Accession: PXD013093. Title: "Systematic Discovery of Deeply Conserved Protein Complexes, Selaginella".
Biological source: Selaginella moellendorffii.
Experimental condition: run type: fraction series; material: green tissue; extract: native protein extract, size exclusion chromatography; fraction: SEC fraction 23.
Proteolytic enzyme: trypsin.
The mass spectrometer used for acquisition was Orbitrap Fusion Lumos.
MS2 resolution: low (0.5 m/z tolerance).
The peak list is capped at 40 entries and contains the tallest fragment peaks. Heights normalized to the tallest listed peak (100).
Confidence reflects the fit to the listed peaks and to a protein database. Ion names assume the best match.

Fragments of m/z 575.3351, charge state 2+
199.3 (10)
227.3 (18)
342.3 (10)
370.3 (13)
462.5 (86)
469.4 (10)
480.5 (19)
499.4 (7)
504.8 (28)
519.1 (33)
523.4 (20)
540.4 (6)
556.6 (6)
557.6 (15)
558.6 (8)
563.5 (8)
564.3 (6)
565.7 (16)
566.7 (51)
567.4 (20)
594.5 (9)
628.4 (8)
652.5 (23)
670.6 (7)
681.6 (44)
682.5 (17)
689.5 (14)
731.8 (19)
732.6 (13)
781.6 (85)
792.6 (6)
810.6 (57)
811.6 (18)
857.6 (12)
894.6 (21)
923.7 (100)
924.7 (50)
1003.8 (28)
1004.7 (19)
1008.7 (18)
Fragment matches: 923.7 -> y8, 462.5 -> y4-H2O or y8^2+, 810.6 -> y7, 566.7 -> parent-H2O^2+, 924.7 -> y8 isotope, 681.6 -> y6, 519.1 -> y9^2+, 1003.8 -> b9, 652.5 -> b6-H2O, 1004.7 -> b9 isotope, 480.5 -> y4, 811.6 -> y7 isotope, 227.3 -> b2, 682.5 -> y6 isotope, 199.3 -> a2, 469.4 -> b4, 594.5 -> y5, 670.6 -> b6, 556.6 -> b5, 792.6 -> y7-H2O
Best match: LLLESNPVHK
ID confidence: 50%
Alternatives: ILLESNPVHK (prob. 50%)
Precursor neutral mass: 1148.656 Da